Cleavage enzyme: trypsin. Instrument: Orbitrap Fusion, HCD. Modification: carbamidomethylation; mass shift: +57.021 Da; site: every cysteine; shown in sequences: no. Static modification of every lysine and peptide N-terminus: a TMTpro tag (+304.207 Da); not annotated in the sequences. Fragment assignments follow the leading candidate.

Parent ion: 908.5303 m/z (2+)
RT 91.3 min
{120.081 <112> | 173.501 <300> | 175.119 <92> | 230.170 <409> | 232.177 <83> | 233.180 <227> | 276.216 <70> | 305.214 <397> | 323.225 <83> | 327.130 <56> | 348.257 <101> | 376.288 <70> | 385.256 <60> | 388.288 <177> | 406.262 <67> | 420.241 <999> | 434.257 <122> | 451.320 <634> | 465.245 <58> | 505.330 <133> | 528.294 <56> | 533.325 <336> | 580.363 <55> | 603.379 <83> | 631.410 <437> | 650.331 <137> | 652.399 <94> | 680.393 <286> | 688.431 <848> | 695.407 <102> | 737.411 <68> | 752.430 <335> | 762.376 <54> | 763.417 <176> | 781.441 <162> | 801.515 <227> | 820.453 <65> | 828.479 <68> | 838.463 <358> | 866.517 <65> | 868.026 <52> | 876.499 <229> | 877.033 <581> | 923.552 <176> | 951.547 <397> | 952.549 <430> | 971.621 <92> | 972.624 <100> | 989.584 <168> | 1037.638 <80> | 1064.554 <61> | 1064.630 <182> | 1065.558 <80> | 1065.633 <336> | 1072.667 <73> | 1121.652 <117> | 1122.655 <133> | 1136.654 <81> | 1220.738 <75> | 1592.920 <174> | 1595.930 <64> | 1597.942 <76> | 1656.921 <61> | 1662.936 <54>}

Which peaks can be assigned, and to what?
420.241 b1
688.431 y4-CH4SO
451.320 y1
631.410 y3-CH4SO
952.549 b6 13C
951.547 b6
305.214 tag ion
838.463 b5
533.325 b2
752.430 y4
680.393 b3
801.515 y5-CH4SO
1064.630 b7
923.552 a6
781.441 b4
505.330 a2
1122.655 b8 13C
1121.652 b8
120.081 imm. F
695.407 y3
972.624 y7-CH4SO 13C
652.399 a3
971.621 y7-CH4SO
1072.667 y8-CH4SO
820.453 b5-H2O

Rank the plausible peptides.
DIFTGLIGPM(+15.99)K
Reliability: confident, 99%

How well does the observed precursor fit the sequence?
The m/z calculates to 908.5303, so the error is -0.1 ppm.